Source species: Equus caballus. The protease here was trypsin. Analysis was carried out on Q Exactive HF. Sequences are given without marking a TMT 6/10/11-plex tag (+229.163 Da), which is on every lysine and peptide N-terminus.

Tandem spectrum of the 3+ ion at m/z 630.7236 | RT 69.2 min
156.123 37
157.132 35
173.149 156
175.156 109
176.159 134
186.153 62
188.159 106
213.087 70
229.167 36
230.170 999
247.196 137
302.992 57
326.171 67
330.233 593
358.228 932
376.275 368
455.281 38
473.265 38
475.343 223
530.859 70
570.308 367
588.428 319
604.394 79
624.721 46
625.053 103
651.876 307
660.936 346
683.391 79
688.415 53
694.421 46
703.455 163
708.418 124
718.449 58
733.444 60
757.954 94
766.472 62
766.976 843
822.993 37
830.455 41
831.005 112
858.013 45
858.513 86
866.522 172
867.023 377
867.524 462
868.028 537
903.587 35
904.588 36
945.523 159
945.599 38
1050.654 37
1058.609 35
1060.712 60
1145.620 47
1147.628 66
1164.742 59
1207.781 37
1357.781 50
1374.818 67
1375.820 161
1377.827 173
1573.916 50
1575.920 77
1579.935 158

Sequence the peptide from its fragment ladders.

The precursor at m/z 630.7236, charge 3+, has a neutral mass of 1889.149 Da.

y ladder as read from the C-terminus, with water plus a proton (19.018) as the base:
y1 376.275: +357.257 = K(+229.16)
y2 475.343: +99.068 = V
y3 588.428: +113.085 = L/I
y4 703.455: +115.027 = D
y5 1060.712: +357.257 = K(+229.16)
y6 1207.781: +147.069 = F
Last y ion to MH+: 682.38 = a gap that this step does not resolve

For the b series, read from the N-terminus and start from a proton (1.007):
b1 358.228: +357.221 = Q with the terminal +229.16
b2 455.281: +97.053 = P
b3 570.308: +115.027 = D
b4 683.391: +113.083 = L/I
b5 830.455: +147.064 = F

The peptide QPDLFKDIVK is the match, with a theoretical mass of 1889.159 Da. The mass differences alone cannot distinguish L from I.

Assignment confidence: near certain
Fragment ions: 213.087 -> internal PD | 230.170 -> tag ion | 326.171 -> internal PDL | 330.233 -> a1 | 358.228 -> b1 | 376.275 -> y1 | 455.281 -> b2 | 475.343 -> y2 | 530.859 -> y5²⁺ | 570.308 -> b3 | 588.428 -> y3 | 604.394 -> y6²⁺ | 624.721 -> prec-H2O³⁺ | 625.053 -> prec-NH3³⁺ | 651.876 -> b7²⁺ | 660.936 -> y7²⁺ | 683.391 -> b4 | 703.455 -> y4 | 708.418 -> b8²⁺ | 718.449 -> y8²⁺ | 733.444 -> internal DLFK | 757.954 -> b9²⁺ | 766.976 -> y9²⁺ | 830.455 -> b5 | 945.523 -> internal PDLFKD | 1060.712 -> y5 | 1207.781 -> y6